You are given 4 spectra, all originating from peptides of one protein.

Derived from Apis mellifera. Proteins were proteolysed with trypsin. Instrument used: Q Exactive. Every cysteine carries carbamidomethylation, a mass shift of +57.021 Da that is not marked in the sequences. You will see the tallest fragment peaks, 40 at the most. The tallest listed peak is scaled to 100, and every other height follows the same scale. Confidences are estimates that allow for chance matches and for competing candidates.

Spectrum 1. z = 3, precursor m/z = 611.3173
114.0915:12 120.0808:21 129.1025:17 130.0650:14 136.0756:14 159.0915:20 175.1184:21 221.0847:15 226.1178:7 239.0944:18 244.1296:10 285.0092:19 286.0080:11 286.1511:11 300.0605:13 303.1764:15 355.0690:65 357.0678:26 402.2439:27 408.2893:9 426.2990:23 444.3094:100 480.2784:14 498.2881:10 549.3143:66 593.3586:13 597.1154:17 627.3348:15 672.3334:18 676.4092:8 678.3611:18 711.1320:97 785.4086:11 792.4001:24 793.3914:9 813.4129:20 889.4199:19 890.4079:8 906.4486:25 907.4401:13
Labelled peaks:
| m/z | ion |
|---|---|
| 175.1184 | y1 |
| 303.1764 | y2 |
| 402.2439 | y3 |
| 549.3143 | y4 |
| 678.3611 | y5 |
| 792.4001 | y6 |
| 906.4486 | y7 |
| 498.2881 | b4 |
| 627.3348 | b5 |
| 813.4129 | b6 |
| 286.1511 | y2-NH3 |
| 889.4199 | y7-NH3 |
| 480.2784 | b4-H2O |
| 114.0915 | a1 |
| 120.0808 | immonium F |
| 159.0915 | immonium W |
Potential peptides: {"(ac)-VDKLEWLNNEFVQR": "99%"}

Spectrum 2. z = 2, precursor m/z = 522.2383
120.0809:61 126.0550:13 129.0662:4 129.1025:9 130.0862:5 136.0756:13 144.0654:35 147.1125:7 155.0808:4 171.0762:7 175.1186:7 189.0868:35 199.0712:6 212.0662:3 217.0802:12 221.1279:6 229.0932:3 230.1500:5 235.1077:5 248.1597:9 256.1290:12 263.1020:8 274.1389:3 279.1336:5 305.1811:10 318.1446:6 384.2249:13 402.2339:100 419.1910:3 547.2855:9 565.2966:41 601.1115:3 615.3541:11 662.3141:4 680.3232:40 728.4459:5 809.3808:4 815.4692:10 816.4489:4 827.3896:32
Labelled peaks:
| m/z | ion |
|---|---|
| 147.1125 | y1 |
| 248.1597 | y2 |
| 305.1811 | y3 |
| 402.2339 | y4 |
| 565.2966 | y5 |
| 680.3232 | y6 |
| 827.3896 | y7 |
| 217.0802 | b2 |
| 129.1025 | y1-H2O |
| 130.0862 | y1-NH3 |
| 230.1500 | y2-H2O |
| 384.2249 | y4-H2O |
| 547.2855 | y5-H2O |
| 662.3141 | y6-H2O |
| 809.3808 | y7-H2O |
| 199.0712 | b2-H2O |
| 189.0868 | a2 |
| 155.0808 | internal PG |
| 235.1077 | internal FD-CO |
| 256.1290 | internal PGT |
| 263.1020 | internal FD |
| 318.1446 | internal YPG |
| 419.1910 | internal YPGT |
| 120.0809 | immonium F |
| 136.0756 | immonium Y |
Potential peptides: {"DTFDYPGTK": "99%"}

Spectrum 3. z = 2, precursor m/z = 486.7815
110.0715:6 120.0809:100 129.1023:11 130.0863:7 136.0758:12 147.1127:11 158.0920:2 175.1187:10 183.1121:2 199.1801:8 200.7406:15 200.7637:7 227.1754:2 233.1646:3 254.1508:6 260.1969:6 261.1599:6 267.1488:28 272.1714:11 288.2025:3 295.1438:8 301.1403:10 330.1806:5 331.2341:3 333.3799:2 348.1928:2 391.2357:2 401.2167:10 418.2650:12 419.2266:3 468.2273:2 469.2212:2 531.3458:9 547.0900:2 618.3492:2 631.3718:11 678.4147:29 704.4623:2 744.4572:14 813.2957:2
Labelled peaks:
| m/z | ion |
|---|---|
| 147.1127 | y1 |
| 260.1969 | y2 |
| 331.2341 | y3 |
| 418.2650 | y4 |
| 531.3458 | y5 |
| 678.4147 | y6 |
| 295.1438 | b2 |
| 129.1023 | y1-H2O |
| 130.0863 | y1-NH3 |
| 267.1488 | a2 |
| 233.1646 | internal FI-CO |
| 261.1599 | internal FI |
| 330.1806 | internal FIS-H2O |
| 348.1928 | internal FIS |
| 419.2266 | internal FISA |
| 120.0809 | immonium F |
Potential peptides: {"FFFISAIK": "99%"}

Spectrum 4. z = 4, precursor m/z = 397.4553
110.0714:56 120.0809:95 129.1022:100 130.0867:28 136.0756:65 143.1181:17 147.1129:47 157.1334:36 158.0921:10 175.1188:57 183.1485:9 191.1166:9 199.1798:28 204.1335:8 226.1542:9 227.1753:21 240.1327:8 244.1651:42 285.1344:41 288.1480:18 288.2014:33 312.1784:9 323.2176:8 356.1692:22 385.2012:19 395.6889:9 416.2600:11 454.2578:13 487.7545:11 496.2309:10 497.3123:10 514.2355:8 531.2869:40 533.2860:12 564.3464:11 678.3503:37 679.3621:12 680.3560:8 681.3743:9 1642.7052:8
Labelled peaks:
| m/z | ion |
|---|---|
| 147.1129 | y1 |
| 244.1651 | y2 |
| 395.6889 | y6(2+) |
| 487.7545 | y8(2+) |
| 285.1344 | b2 |
| 356.1692 | b3 |
| 514.2355 | b5 |
| 129.1022 | y1-H2O |
| 130.0867 | y1-NH3 |
| 226.1542 | y2-H2O |
| 496.2309 | b5-H2O |
| 110.0714 | immonium H |
| 120.0809 | immonium F |
Potential peptides: {"FHAASVALCEKEPK": "99%"}

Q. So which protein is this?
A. Uncharacterized protein LOC408421 (408421, A0A7M7RBU2).

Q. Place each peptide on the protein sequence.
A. VDKLEWLNNEFVQR (2-15), FHAASVALCEKEPK (162-175), FFFISAIK (195-202), DTFDYPGTK (371-379).

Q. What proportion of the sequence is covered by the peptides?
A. 45 of 401 residues (11%).